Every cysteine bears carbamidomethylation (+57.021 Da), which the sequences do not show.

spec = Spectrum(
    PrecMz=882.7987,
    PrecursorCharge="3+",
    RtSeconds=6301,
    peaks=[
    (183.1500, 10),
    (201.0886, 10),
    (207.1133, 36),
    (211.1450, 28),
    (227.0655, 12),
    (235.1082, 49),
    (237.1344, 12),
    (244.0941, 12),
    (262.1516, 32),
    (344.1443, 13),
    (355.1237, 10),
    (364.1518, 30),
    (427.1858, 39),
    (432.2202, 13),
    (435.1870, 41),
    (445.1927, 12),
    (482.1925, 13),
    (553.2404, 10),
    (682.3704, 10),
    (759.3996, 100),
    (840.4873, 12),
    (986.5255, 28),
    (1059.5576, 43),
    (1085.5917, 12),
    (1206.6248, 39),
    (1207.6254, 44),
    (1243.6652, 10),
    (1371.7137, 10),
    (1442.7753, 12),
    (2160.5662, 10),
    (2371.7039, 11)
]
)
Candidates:
* SFEAYPSLPLVAGATGVQVPLTADSR (confidence 90%)
Modifications: none | Molecular formula: C119H188N30O38 | Precursor mass error: +1.6 ppm | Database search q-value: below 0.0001 | Precursor neutral mass: 2645.374 Da
Peak identities: 183.1500 [LP-CO internal], 201.0886 [EA internal], 207.1133 [a2], 211.1450 [LP internal], 235.1082 [b2], 262.1516 [y2], 364.1518 [b3], 435.1870 [b4], 759.3996 [y7], 986.5255 [y9], 1085.5917 [y10], 1206.6248 [y24++], 1243.6652 [y12], 1371.7137 [y14], 1442.7753 [y15]

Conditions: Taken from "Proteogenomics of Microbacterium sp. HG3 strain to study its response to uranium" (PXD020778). Source organism: Microbacterium sp. Proteins were separated by SDS-PAGE, gel bands were excised and digested with trypsin, and peptides were analysed by nanoLC-MS/MS with a 180-min gradient on a Q Exactive HF. Recorded for this sample: strain: HG3. Proteolysis was carried out with trypsin. Analysis was carried out on Q Exactive HF.